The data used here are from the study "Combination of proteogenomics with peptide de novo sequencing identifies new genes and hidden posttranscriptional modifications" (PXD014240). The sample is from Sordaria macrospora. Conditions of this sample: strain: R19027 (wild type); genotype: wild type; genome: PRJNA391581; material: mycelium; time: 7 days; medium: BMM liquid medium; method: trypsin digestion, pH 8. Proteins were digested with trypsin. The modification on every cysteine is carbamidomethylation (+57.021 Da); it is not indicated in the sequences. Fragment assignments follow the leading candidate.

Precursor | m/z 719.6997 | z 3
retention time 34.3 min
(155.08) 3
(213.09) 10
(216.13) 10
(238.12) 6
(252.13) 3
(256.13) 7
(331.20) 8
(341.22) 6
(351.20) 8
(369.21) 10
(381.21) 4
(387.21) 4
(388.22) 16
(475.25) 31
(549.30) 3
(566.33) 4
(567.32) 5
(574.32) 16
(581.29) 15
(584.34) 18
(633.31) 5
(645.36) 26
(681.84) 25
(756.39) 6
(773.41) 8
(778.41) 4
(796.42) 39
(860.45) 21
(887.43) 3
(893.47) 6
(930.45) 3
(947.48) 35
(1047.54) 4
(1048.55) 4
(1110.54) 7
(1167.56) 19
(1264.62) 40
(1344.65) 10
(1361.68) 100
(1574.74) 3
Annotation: int PG (155.08) | int PD (213.09) | b2 (216.13) | int PAS-H2O (238.12) | int PPG (252.13) | int PAS (256.13) | y3 (331.20) | int PASI (369.21) | y8 2+ (387.21) | y4 (388.22) | y5 (475.25) | b6-H2O (566.33) | y6 (574.32) | int PASIPD (581.29) | b6 (584.34) | y7 (645.36) | y8-NH3 (756.39) | y8 (773.41) | b8-H2O (778.41) | b8 (796.42) | y9 (860.45) | y18 2+ (887.43) | b9 (893.47) | y10-NH3 (930.45) | y10 (947.48) | b11 (1047.54) | y11 (1110.54) | y12 (1167.56) | y13 (1264.62) | y14-NH3 (1344.65) | y14 (1361.68)
Proposed peptides:
1) SKPASIPDPPGYSSQAVSGPSK (0.99)
Modified residues: none
Theoretical neutral mass: 2156.0750 Da
Mass error: +1.1 ppm
Matched intensity: 89%
Bonds covered: 15 of 21
Species: Sordaria macrospora
Measured neutral mass: 2156.077 Da
Stretches of unproven order: S1-K2, P3-A4, S5-I6, P7-D8, P20-K22